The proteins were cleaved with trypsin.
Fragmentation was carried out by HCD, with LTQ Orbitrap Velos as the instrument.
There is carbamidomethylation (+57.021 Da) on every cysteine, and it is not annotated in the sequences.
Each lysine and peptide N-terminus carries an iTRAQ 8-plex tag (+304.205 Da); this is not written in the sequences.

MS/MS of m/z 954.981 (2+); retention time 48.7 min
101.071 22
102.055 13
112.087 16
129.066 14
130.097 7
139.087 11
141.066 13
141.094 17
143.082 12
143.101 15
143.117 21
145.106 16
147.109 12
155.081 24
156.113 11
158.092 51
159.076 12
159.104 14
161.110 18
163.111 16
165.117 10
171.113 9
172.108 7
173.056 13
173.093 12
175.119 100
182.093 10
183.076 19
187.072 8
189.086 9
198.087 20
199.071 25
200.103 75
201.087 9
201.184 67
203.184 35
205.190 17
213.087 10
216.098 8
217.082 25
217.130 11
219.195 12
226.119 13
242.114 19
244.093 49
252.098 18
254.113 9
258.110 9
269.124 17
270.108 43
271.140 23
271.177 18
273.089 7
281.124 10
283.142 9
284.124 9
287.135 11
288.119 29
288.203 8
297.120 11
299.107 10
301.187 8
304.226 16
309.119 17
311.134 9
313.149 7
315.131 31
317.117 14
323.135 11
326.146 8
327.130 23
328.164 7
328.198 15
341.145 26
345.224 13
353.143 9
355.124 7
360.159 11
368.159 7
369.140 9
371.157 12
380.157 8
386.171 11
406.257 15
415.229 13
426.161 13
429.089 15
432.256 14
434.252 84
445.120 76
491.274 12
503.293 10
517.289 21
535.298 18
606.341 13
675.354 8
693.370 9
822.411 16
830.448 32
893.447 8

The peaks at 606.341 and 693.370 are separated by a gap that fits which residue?
The separation is 87.029, consistent with serine (S) at residue mass 87.032.

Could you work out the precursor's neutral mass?
By the relation M = (m/z − 1.00728) × 2, M is 1907.947 Da.

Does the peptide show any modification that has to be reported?
No.

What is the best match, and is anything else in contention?
ETASEAADGAAQASGLR - confident

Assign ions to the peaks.
175.119,y1 +R
288.203,y2 +L
345.224,y3 +G
432.256,y4 +S
503.293,y5 +A
830.448,y9
434.252,b1 +E
535.298,b2 +T
606.341,b3 +A
693.370,b4 +S
822.411,b5 +E
893.447,b6 +A
158.092,y1-NH3
271.177,y2-NH3
328.198,y3-NH3
415.229,y4-NH3
517.289,b2-H2O
675.354,b4-H2O
406.257,a1
198.087,internal ASG-H2O
200.103,internal GAA
216.098,internal ASG
244.093,internal ADG
258.110,internal AAD
269.124,internal QAS-H2O
270.108,internal ASE-H2O
271.140,internal AAQ
287.135,internal QAS
288.119,internal ASE
315.131,internal AADG
328.164,internal GAAQ
101.071,imm. Q
102.055,imm. E
112.087,imm. R-NH3